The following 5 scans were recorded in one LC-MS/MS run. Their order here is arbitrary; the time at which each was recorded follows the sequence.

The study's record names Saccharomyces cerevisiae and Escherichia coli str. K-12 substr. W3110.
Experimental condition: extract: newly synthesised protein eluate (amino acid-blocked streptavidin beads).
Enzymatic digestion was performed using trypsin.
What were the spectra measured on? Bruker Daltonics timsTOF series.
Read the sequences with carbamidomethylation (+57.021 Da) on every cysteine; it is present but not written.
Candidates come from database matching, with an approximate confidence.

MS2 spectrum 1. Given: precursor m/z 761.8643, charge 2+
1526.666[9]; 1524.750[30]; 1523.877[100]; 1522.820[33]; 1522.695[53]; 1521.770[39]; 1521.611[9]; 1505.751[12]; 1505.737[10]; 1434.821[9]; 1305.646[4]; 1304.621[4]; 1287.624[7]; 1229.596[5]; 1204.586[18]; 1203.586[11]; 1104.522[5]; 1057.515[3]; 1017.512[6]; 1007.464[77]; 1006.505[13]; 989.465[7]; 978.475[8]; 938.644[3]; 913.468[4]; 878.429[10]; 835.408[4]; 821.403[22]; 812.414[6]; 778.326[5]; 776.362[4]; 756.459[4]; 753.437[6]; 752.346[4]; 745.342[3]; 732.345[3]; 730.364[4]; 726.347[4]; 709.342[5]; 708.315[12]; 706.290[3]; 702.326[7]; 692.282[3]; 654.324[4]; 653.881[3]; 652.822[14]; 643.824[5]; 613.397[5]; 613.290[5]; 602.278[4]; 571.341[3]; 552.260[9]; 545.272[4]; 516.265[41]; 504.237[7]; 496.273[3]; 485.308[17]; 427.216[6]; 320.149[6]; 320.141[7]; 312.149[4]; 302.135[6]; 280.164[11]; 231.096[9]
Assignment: KTAEDYLGEPVTEA (confidence 99%)
Fragment matches: b9 at 1007.464, y5 at 516.265, b7 at 821.403, b12++ at 652.822, b6 at 708.315, b11 at 1203.586, b8 at 878.429, y9 at 978.475, b9++ at 504.237, y7 at 702.326, b9-H2O at 989.465, y3 at 320.149, internal-EPVT at 427.216, y3-H2O at 302.135, b10 at 1104.522, b12 at 1304.621
Retention time: 28.7 min

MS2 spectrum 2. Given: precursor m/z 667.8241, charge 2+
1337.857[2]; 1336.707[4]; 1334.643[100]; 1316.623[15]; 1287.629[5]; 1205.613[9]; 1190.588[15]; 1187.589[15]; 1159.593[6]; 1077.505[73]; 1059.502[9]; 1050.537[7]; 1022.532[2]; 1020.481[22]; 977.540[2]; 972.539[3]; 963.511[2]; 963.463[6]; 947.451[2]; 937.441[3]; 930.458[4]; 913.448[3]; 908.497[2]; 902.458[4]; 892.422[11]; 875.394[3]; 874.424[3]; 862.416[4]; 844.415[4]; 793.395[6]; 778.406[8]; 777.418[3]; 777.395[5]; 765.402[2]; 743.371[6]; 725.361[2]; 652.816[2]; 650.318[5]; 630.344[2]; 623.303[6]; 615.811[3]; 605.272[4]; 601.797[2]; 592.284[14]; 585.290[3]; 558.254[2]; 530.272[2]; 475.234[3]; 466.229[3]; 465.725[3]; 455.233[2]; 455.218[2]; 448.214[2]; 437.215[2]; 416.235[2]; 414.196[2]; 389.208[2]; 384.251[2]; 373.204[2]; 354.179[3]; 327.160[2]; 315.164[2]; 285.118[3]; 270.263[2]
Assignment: SGIGGADGKHGLHE (confidence 99%)
Fragment matches: precursor at 1334.643, y11 at 1077.505, y10 at 1020.481, b13 at 1187.589, y12 at 1190.588, y5 at 592.284, y8 at 892.422, y11-H2O at 1059.502, b12 at 1050.537, b9 at 743.371, a13 at 1159.593, y9 at 963.463, y7 at 777.395, b10-H2O at 862.416, b5-H2O at 354.179, y2 at 285.118, b11 at 937.441, b13-H2O++ at 585.290, y8-NH3 at 875.394, y8-H2O at 874.424, y4 at 455.218, y4-H2O at 437.215, y7++ at 389.208, b7 at 558.254, a12 at 1022.532, b9-H2O at 725.361, b4 at 315.164
Retention time: 14.6 min

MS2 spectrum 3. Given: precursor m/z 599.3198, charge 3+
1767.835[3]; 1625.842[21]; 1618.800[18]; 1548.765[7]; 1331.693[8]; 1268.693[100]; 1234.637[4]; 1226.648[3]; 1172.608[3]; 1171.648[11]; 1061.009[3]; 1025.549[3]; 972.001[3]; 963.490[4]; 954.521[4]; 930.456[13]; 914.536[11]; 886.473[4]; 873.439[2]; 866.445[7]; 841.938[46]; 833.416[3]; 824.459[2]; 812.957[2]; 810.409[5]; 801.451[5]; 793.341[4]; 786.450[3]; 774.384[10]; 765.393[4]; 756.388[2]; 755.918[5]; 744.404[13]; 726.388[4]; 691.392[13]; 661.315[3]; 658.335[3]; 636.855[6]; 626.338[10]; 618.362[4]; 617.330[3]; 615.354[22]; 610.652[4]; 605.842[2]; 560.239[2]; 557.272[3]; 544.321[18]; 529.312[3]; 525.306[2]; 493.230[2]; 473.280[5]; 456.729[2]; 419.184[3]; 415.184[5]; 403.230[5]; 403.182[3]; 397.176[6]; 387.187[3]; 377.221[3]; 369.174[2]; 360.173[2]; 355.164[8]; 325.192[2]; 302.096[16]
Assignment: IGDEIPQEILEERVR (confidence 99%)
Fragment matches: y10 at 1268.693, y14++ at 841.938, y13 at 1625.842, internal-GDE at 302.096, y11++ at 691.392, y7 at 914.536, y9 at 1171.648, y10-NH3++ at 626.338, b4-H2O at 397.176, y6 at 801.451, y12++ at 755.918, b4 at 415.184, y14-NH3++ at 833.416, a4 at 387.187
Retention time: 33.8 min

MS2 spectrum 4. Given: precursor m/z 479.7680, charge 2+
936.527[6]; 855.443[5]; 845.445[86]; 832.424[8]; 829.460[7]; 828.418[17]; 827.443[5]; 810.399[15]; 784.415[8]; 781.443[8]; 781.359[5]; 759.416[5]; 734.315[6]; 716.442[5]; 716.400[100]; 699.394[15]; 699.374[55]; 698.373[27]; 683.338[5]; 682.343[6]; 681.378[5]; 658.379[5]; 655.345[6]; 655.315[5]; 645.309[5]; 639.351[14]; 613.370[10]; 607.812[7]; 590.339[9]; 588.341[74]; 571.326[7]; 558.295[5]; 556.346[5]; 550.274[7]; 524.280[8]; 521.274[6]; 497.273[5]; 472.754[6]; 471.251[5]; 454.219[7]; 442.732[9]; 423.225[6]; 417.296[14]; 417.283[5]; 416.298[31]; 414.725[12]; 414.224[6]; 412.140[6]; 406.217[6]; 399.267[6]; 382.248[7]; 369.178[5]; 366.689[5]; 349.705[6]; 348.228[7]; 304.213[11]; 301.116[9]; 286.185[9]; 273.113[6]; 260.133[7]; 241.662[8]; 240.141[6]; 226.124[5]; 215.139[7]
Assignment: LEQGDLKR (confidence 99%)
Fragment matches: y6 at 716.400, y7 at 845.445, y5 at 588.341, y6-NH3 at 699.374, y3 at 416.298, y7-NH3 at 828.418, y2-NH3 at 286.185, b7 at 784.415, a2 at 215.139, y7-H2O++ at 414.224, y3-NH3 at 399.267, y7++ at 423.225, precursor-NH3++ at 471.251
Retention time: 15.7 min

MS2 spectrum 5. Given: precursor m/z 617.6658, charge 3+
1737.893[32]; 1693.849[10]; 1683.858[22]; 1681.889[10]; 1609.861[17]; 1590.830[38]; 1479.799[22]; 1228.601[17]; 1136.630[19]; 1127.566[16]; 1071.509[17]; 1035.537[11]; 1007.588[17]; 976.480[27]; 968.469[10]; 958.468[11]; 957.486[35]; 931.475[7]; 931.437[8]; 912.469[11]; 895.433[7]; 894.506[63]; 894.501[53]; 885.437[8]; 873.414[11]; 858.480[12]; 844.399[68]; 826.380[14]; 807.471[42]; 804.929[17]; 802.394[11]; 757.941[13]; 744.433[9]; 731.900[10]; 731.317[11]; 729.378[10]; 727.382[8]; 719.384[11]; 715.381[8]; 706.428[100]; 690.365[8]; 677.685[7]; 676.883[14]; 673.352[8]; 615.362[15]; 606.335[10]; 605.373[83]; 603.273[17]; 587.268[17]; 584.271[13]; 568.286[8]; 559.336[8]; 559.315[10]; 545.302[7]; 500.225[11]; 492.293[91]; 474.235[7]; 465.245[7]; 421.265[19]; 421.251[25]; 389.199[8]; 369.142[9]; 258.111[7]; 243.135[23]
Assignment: LEEQSKEISTTIAFVR (confidence 99%)
Fragment matches: y6 at 706.428, y4 at 492.293, y5 at 605.373, b7 at 844.399, y8 at 894.506, y7 at 807.471, y14-H2O at 1590.830, b8 at 957.486, y15 at 1737.893, y3 at 421.251, b2 at 243.135, y13 at 1479.799, y10 at 1136.630, y9 at 1007.588, b11-H2O at 1228.601, b5 at 587.268, y14++ at 804.929, b10-H2O at 1127.566, b7-H2O at 826.380, y13-NH3++ at 731.900
Retention time: 30.3 min